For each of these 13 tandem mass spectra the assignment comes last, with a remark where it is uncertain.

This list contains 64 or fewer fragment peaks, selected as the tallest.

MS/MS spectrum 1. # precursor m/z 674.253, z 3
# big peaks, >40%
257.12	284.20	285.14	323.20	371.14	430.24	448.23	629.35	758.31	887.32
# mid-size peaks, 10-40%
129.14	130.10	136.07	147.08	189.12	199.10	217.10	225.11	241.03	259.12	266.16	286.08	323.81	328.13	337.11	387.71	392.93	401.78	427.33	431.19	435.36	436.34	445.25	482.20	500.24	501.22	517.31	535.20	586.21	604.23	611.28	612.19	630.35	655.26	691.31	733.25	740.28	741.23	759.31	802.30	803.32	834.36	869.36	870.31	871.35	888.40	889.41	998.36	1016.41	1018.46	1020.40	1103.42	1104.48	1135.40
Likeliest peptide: HFYSS(+79.97)SESEEEEESHK, probability 40%; HFYSSS(+79.97)ESEEEEESHK, probability 30%; HFYS(+79.97)SSESEEEEESHK, probability 25%
The peaks do not settle the modification site.
Observed mass: 2019.737 Da
Assigned peaks, taking the likeliest candidate: y1 (147.08); y2 (284.20); y3 (371.14); y4 (500.24); y5 (629.35); y6 (758.31); y7 (887.32); y8 (1016.41); y9 (1103.42); b2 (285.14); b3 (448.23); b4 (535.20); y1-H2O (129.14); y1-NH3 (130.10); y2-H2O (266.16); y4-H2O (482.20); y5-H2O (611.28); y6-H2O (740.28); y8-H2O (998.36); b4-H2O (517.31); b5-H3PO4 (604.23); b6-H3PO4 (691.31); a2 (257.12); immonium Y (136.07); y4 iso1 (501.22); y5 iso1 (630.35); y6 iso1 (759.31); y7 iso1 (888.40); y9 iso1 (1104.48)

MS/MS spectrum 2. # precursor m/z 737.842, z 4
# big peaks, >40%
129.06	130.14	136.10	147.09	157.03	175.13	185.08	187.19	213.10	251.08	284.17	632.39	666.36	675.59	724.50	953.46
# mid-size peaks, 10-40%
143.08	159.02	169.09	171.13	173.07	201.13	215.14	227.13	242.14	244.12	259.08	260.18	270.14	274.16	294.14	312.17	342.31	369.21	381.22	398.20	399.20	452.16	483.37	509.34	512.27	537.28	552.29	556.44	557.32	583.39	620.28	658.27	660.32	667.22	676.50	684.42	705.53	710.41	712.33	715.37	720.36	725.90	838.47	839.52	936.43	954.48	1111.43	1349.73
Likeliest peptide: no peptide assigned
Observed mass: 2947.339 Da

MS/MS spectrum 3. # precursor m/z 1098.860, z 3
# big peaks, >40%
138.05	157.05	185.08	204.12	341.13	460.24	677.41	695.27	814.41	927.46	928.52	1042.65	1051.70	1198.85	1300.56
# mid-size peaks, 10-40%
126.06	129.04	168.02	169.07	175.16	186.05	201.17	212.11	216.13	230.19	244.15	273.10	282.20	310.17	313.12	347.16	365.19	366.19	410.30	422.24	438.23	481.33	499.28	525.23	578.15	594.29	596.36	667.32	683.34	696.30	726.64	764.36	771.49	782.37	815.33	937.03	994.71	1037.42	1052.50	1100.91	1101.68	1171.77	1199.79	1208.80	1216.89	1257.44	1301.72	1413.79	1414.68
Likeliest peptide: none found
Observed mass: 3293.558 Da

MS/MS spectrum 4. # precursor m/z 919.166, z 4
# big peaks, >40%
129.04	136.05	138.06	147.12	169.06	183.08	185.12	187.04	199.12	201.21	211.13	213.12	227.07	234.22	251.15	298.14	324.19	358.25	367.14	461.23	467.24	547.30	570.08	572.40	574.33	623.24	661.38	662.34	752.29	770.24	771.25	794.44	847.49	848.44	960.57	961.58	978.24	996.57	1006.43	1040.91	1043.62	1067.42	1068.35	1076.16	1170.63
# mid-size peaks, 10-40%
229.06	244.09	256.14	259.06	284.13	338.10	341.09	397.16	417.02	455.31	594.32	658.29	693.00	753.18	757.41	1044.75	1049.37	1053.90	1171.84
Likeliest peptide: no confident match
Observed mass: 3672.635 Da

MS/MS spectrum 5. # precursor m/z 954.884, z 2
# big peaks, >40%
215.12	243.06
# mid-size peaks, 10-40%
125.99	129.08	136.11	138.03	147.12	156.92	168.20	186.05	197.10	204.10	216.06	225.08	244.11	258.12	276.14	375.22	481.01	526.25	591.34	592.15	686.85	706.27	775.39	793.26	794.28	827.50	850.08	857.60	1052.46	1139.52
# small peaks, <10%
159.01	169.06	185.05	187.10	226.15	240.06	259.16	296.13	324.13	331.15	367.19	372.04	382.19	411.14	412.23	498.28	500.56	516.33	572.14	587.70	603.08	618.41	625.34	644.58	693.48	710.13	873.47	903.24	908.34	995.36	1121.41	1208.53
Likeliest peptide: ELVSSSS(+79.97)SGSDSDSEVEK, probability 65%; ELVSSS(+79.97)SSGSDSDSEVEK, probability 15%; ELVSSSSS(+79.97)GSDSDSEVEK, probability 10%
The peaks do not settle the modification site.
Observed mass: 1907.753 Da
Assigned peaks, taking the likeliest candidate: y1 (147.12); y2 (276.14); y3 (375.22); y5 (591.34); y6 (706.27); y7 (793.26); y8 (908.34); y9 (995.36); y10 (1052.46); y11 (1139.52); b2 (243.06); b5 (516.33); y1-H2O (129.08); y2-H2O (258.12); y11-H2O (1121.41); y12-H3PO4 (1208.53); b2-H2O (225.08); b3-H2O (324.13); b4-H2O (411.14); b5-H2O (498.28); b10-H3PO4 (903.24); a2 (215.12); y7-H2O or y15-H2O^2+ (775.39); y5 iso1 (592.15)

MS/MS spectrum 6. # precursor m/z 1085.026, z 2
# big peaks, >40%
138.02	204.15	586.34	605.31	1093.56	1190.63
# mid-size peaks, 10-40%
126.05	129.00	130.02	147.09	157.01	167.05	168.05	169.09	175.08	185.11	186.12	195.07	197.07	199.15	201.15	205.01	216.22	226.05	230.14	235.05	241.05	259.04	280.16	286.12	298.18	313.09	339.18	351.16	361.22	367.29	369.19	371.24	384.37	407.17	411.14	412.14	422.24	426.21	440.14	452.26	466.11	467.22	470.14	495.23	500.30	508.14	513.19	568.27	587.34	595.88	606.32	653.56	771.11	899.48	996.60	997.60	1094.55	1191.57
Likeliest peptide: GASPVTPSTT(+79.97)PPPPTDPQLTK, probability 40%; GASPVT(+79.97)PSTTPPPPTDPQLTK, probability 25%; GASPVTPS(+79.97)TTPPPPTDPQLTK, probability 20%; GASPVTPST(+79.97)TPPPPTDPQLTK, probability 10%
The peaks do not settle the modification site.
Observed mass: 2168.037 Da
Assigned peaks, taking the likeliest candidate: y1 (147.09); y3 (361.22); y5 (586.34); y8 (899.48); y9 (996.60); y10 (1093.56); y11 (1190.63); y11^2+ (595.88); b2 (129.00); b3 (216.22); b4 (313.09); b6 (513.19); y2-H2O (230.14); b6-H2O (495.23); y5 iso1 (587.34); y10 iso1 (1094.55); y11 iso1 (1191.57)

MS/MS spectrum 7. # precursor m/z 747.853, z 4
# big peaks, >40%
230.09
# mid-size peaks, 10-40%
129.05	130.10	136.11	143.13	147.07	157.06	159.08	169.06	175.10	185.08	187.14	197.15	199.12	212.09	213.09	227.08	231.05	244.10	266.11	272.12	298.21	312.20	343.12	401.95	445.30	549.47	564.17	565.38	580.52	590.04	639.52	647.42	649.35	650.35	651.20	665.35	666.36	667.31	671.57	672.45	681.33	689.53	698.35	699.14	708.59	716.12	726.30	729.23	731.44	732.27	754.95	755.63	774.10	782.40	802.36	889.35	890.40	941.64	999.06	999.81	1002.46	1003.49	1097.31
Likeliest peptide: no reliable match
Observed mass: 2987.383 Da

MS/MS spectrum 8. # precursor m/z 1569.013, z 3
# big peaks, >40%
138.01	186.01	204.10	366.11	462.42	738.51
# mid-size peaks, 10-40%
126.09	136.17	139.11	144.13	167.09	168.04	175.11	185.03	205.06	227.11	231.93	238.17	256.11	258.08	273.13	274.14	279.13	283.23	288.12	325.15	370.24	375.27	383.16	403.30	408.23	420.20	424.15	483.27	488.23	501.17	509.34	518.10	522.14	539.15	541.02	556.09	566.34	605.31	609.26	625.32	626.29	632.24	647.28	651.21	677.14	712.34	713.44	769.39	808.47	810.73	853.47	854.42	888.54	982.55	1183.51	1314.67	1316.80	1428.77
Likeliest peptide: none found
Observed mass: 4704.017 Da

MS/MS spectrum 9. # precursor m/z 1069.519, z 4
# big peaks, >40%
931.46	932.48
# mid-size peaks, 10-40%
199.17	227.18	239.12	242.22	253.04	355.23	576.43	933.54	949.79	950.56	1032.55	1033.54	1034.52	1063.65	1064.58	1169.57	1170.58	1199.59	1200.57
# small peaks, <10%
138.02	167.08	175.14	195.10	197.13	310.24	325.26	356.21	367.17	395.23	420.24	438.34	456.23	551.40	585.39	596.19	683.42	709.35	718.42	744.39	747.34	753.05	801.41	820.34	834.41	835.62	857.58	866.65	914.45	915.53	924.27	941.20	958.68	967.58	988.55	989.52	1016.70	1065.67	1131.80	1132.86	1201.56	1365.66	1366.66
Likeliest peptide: no reliable match
Observed mass: 4274.047 Da

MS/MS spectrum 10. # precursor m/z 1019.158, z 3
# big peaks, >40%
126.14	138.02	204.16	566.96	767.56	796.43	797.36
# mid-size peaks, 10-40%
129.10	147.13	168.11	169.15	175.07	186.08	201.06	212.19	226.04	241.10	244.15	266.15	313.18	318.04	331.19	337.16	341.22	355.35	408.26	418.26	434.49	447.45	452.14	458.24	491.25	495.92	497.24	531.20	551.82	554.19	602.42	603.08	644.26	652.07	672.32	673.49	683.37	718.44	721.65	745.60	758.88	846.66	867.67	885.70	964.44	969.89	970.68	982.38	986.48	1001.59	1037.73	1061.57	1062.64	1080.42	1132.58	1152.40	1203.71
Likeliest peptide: unknown
Observed mass: 3054.452 Da

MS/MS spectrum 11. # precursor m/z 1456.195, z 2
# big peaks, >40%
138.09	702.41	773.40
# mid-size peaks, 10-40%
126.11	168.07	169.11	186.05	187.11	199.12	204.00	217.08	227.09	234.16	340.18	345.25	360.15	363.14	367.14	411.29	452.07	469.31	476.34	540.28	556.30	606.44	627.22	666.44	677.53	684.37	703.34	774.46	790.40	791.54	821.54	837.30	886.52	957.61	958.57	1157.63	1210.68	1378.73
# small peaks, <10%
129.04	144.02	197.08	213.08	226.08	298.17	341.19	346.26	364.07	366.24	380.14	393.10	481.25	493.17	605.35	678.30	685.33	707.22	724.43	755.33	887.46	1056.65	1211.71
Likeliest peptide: unidentified
Observed mass: 2910.375 Da

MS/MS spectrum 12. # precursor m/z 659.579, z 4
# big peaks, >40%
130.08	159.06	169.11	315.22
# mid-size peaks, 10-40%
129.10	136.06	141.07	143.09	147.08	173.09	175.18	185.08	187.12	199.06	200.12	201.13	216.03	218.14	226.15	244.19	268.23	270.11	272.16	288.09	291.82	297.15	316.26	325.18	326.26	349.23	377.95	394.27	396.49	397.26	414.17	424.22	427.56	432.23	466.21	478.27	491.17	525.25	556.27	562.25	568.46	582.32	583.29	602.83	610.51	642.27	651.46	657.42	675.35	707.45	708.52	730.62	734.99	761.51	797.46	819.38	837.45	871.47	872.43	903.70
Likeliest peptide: KPPAPPSPVQSQSPSTNWS(+79.97)PAVPAK, probability 75%; KPPAPPSPVQSQS(+79.97)PSTNWSPAVPAK, probability 15%; KPPAPPSPVQS(+79.97)QSPSTNWSPAVPAK, probability 5%
The peaks do not settle the modification site.
Observed mass: 2634.287 Da
Assigned peaks, taking the likeliest candidate: y1 (147.08); y2 (218.14); y3 (315.22); y4 (414.17); y6 (582.32); y6^2+ (291.82); y9^2+ (525.25); b2 (226.15); b4 (394.27); b7 (675.35); b9 (871.47); b13^2+ (651.46); y1-H2O (129.10); y1-NH3 (130.08); y2-H2O (200.12); y3-H2O (297.15); y8-H3PO4 (837.45); b7-H2O (657.42); immonium W (159.06); y6 iso1 (583.29)

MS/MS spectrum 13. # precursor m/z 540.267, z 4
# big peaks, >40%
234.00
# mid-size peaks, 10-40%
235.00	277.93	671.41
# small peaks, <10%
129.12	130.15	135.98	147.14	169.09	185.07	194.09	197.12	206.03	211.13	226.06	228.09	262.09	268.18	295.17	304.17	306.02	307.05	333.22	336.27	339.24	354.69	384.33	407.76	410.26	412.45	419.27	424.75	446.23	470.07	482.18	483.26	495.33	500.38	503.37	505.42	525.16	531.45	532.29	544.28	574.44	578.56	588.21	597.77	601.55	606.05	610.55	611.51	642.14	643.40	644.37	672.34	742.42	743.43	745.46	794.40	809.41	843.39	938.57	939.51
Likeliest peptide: VQTPQS(+79.97)PHQHPVAPGAIADK, probability 65%; VQT(+79.97)PQSPHQHPVAPGAIADK, probability 30%
The peaks do not settle the modification site.
Observed mass: 2157.039 Da
Assigned peaks, taking the likeliest candidate: y1 (147.14); y2 (262.09); y3 (333.22); y4 (446.23); y7 (671.41); y8 (742.42); y10 (938.57); b2 (228.09); b5^2+ (277.93); y1-H2O (129.12); b2-NH3 (211.13); y7 iso1 (672.34); y8 iso1 (743.43); y10 iso1 (939.51)

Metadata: Source organism: Mus musculus. Mass spectrometer: Orbitrap Fusion Lumos. Fragment m/z values are accurate only to about 0.5.